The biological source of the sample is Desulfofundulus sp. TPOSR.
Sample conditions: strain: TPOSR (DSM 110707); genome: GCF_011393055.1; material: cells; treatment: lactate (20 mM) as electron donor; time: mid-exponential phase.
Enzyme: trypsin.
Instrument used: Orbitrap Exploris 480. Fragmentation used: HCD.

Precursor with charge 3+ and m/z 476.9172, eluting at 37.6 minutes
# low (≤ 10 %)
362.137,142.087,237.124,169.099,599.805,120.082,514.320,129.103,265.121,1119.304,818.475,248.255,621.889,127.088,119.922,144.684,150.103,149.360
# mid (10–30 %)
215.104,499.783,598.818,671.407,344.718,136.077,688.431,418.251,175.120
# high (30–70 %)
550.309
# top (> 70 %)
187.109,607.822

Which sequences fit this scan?
DVDTYFPLFRR
Confidence: secure, 99%

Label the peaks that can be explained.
{"imm F": 120.082, "imm Y": 136.077, "y1": 175.120, "a2": 187.109, "b2": 215.104, "TY-CO internal": 237.124, "TY internal": 265.121, "y5++": 344.718, "y6++": 418.251, "y7++": 499.783, "PLFR internal": 514.320, "y8++": 550.309, "y9-H2O++": 598.818, "y9++": 607.822, "y5-NH3": 671.407, "y5": 688.431, "y6-NH3": 818.475}

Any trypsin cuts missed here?
The number of missed sites is 1: after R10.

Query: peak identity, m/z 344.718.
Peak at m/z 344.718, assigned y5++: the last 5 residues (PLFRR), charge 2+.

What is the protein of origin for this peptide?
DNA helicase/exodeoxyribonuclease V, subunit B (SAMN02745219_01957, A0A1M6HA41, Desulfofundulus thermosubterraneus), residues 342 to 352.

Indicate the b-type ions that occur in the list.
b2.